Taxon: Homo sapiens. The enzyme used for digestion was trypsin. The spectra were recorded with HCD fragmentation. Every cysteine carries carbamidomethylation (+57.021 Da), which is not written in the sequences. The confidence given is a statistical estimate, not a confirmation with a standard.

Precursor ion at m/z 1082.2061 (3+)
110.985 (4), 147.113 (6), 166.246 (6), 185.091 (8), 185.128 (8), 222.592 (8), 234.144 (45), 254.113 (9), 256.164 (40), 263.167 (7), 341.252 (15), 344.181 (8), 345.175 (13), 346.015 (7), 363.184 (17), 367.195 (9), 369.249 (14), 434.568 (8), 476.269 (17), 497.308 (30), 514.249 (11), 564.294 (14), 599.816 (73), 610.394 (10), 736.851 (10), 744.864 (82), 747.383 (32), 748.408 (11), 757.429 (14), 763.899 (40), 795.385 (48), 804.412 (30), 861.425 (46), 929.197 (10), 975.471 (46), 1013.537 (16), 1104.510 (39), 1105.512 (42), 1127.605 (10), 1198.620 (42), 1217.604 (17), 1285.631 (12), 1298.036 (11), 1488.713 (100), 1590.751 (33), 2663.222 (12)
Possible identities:
1) LAALQLM[Oxidation]QQNASQLETPSSLENGGPSSLESK [99%]
Molecular formula: C135H226N38O52S
Mass error: +1.1 ppm
Share of listed intensity explained: 75%
Backbone bonds with an ion: 22 of 30
From protein: Clustered mitochondria protein homolog (CLUH, O75153)
Residues: 623-653
Organism: Homo sapiens
Precursor neutral mass: 3243.596 Da
Assigned peaks:
  147.113 y(1)
  185.091 internal-PS
  185.128 b(2)
  234.144 y(2)
  256.164 b(3)
  341.252 a(4)
  344.181 internal-LET
  345.175 y(3)-H2O
  363.184 y(3)
  369.249 b(4)
  476.269 y(4)
  497.308 b(5)
  514.249 internal-PSSLE
  610.394 b(6)
  744.864 y(15)++
  747.383 y(7)
  757.429 b(7)
  795.385 y(16)++
  804.412 y(8)
  861.425 y(9)
  975.471 y(10)
  1013.537 b(9)
  1104.510 y(11)
  1105.512 y(11) iso1
  1127.605 b(10)
  1198.620 b(11)
  1217.604 y(12)
  1285.631 b(12)
  1488.713 y(15)